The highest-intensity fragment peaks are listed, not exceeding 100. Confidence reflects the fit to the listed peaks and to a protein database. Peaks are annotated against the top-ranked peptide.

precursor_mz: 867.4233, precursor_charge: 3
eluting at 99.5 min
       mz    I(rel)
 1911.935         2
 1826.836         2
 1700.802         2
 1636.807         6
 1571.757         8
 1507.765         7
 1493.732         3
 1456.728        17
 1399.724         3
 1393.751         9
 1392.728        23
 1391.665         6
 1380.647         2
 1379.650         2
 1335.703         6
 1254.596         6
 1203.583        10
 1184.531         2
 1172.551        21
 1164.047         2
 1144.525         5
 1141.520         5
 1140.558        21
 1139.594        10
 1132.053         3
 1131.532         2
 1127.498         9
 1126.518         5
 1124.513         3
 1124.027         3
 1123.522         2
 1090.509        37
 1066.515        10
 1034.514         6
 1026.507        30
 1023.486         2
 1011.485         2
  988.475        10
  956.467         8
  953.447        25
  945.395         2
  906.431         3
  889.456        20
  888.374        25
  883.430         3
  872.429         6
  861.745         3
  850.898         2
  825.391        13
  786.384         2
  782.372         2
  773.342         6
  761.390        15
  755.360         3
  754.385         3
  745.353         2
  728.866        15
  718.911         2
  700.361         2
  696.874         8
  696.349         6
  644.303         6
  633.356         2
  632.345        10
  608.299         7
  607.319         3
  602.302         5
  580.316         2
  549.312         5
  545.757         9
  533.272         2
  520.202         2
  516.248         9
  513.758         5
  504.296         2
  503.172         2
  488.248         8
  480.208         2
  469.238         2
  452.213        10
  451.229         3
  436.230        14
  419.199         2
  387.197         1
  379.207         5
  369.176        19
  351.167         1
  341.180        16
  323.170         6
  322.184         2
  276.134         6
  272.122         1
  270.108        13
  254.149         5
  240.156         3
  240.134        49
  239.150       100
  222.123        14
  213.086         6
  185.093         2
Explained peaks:
mz,ion
322.184,y2 +FR
379.207,y3 +G
436.230,y4 +G
549.312,y5 +I
696.349,y6 +M(ox)
825.391,y7 +E
953.447,y8 +Q
1090.509,y9 +H
545.757,y9 2+
1203.583,y10 +I
602.302,y10 2+
1399.724,y12 +PV
700.361,y12 2+
1456.728,y13 +G
728.866,y13 2+
1571.757,y14 +D
786.384,y14 2+
1700.802,y15 +E
850.898,y15 2+
988.475,y17 2+ +FQ
1066.515,y19 2+ +GV
1124.027,y20 2+ +D
1172.551,y21 2+ +P
469.238,b4
1144.525,b10
419.199,y4-NH3
761.390,y7-CH4SO
889.456,y8-CH4SO
1026.507,y9-CH4SO
513.758,y9-CH4SO 2+
1139.594,y10-CH4SO
1392.728,y13-CH4SO
696.874,y13-CH4SO 2+
1507.765,y14-CH4SO
1636.807,y15-CH4SO
906.431,y16-NH3 2+
1911.935,y17-CH4SO
956.467,y17-CH4SO 2+
1034.514,y19-CH4SO 2+
1140.558,y21-CH4SO 2+
1164.047,y21-NH3 2+
239.150,b2-H2O
240.134,b2-NH3
451.229,b4-H2O
452.213,b4-NH3
607.319,b6-H2O
608.299,b6-NH3
754.385,b7-H2O
755.360,b7-NH3
883.430,b8-NH3
1011.485,b9-H2O
1126.518,b10-H2O
1127.498,b10-NH3
1184.531,b11-NH3
1379.650,b13-H2O
1380.647,b13-NH3
1493.732,b14-NH3
1131.532,b21-NH3 2+
861.745,prec-NH3 3+
185.093,internal-PD-CO
213.086,internal-PD
254.149,internal-GPV
270.108,internal-PDG
272.122,internal-DGV
276.134,internal-FQ
341.180,internal-KPD
369.176,internal-PDGV
516.248,internal-PDGVF
520.202,internal-FQED
644.303,internal-PDGVFQ
Peptide call: QKPDGVFQEDGPVIHQEM(ox)IGGFR
Confidence: 99%
Modified residues: oxidation on M18
Precursor error: -0.3 ppm
Share of listed intensity explained: 83%
Bonds covered: 17 of 22
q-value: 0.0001
Precursor neutral mass: 2599.248 Da
Stretches of unproven order: Q1-K2, G5-V6, F7-Q8, P12-V13, F22-R23

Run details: For digestion, trypsin was used. Acquisition instrument: Q Exactive Plus.